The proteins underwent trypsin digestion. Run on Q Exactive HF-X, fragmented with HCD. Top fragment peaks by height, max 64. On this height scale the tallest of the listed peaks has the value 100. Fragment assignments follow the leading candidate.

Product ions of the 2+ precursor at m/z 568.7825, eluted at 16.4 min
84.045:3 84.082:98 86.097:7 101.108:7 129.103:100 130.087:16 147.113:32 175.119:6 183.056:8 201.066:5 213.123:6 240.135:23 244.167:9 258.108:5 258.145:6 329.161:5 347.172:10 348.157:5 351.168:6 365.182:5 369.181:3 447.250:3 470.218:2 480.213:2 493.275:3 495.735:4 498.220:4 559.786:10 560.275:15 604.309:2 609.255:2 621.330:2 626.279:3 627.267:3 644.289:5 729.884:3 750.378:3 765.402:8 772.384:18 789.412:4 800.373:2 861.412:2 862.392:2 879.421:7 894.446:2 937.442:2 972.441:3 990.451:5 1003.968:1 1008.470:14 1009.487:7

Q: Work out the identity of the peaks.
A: 147.113 [y(1) +K], 365.182 [y(2) +W(diox)], 493.275 [y(3) +K], 621.330 [y(4) +Q], 750.378 [y(5) +E], 879.421 [y(6) +E], 1008.470 [y(7) +E], 258.145 [b(2) +KE], 644.289 [b(5) +EEQ], 772.384 [b(6) +K], 990.451 [b(7) +W(diox)], 495.735 [b(7)²⁺], 129.103 [y(1)-H2O], 130.087 [y(1)-NH3], 347.172 [y(2)-H2O], 348.157 [y(2)-NH3], 604.309 [y(4)-NH3], 861.412 [y(6)-H2O], 862.392 [y(6)-NH3], 240.135 [b(2)-H2O], 369.181 [b(3)-H2O], 498.220 [b(4)-H2O], 626.279 [b(5)-H2O], 627.267 [b(5)-NH3], 972.441 [b(7)-H2O], 101.108 [a(1)], 560.275 [p-NH3²⁺], 84.045 [imm E-H2O], 84.082 [imm K-NH3]

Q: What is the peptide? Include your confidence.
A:
- KEEEQKW(diox)K, 90%

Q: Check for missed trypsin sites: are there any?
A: Cleavage did not occur after K1 and K6; the total is 2.

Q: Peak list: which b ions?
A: b2, b5, b6 and b7.